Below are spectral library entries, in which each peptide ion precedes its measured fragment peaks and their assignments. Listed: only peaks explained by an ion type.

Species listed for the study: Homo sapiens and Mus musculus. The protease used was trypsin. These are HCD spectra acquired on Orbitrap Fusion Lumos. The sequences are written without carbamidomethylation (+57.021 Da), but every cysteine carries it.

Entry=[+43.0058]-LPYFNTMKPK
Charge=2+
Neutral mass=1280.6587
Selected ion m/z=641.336
{147.11, 6} y(1)
{226.16, 5} a(2)
{233.13, 17} internal PY-CO
{244.17, 20} y(2)
{261.12, 12} internal PY
{372.26, 4} y(3)
{408.19, 3} internal PYF
{514.77, 4} y(8) 2+
{522.23, 3} internal PYFN
{554.29, 6} y(9)-H2O 2+
{554.78, 5} y(9)-NH3 2+
{563.29, 100} y(9) 2+
{604.35, 5} y(5)
{632.82, 7} precursor-NH3 2+
{678.33, 3} b(5)
{718.39, 14} y(6)
{754.32, 3} internal PYFNTM
{865.46, 32} y(7)
{1028.52, 24} y(8)
{1125.58, 16} y(9)
Conf.: 0.85

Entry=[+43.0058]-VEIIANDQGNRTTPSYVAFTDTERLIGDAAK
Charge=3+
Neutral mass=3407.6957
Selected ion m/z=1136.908
{143.08, 29} b(1)
{147.11, 20} y(1)
{218.15, 15} y(2)
{272.12, 71} b(2)
{289.19, 35} y(3)
{357.21, 16} a(3)
{385.21, 100} b(3)
{461.24, 21} y(5)
{498.29, 35} b(4)
{537.30, 17} y(10) 2+
{977.50, 16} y(18) 2+
{1073.60, 20} y(10)
{1089.55, 13} y(30) 3+
{1131.23, 49} precursor-NH3 3+
{1188.62, 14} y(11)
{1289.67, 27} y(12)
{1297.65, 12} y(24)-NH3 2+
{1306.16, 21} y(24) 2+
{1363.67, 12} y(25) 2+
{1420.69, 31} y(26) 2+
{1436.74, 28} y(13)
{1447.71, 23} y(27)-NH3 2+
{1455.72, 35} b(13)
{1474.74, 11} b(26) 2+
{1475.24, 23} b(26) 2+ iso1
{1507.78, 37} y(14)
{1512.76, 43} y(28) 2+
{1560.77, 37} b(28) 2+
{1631.80, 15} b(30) 2+
{1632.30, 38} b(30) 2+ iso1
Conf.: 0.85

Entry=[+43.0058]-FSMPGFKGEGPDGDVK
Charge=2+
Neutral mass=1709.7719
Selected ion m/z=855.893
{147.11, 24} y(1)
{163.09, 13} a(1)
{191.08, 14} b(1)
{246.18, 53} y(2)
{260.10, 21} b(2)-H2O
{278.11, 62} b(2)
{302.15, 13} internal PGF
{418.23, 19} y(4)
{430.25, 15} internal PGFK
{651.82, 52} y(13) 2+
{687.33, 20} y(7)
{821.36, 12} b(7)-NH3
{838.39, 51} b(7)
{873.39, 33} y(9)
{1001.49, 16} y(10)
{1302.63, 64} y(13)
{1303.63, 100} y(13) iso1
Conf.: 0.90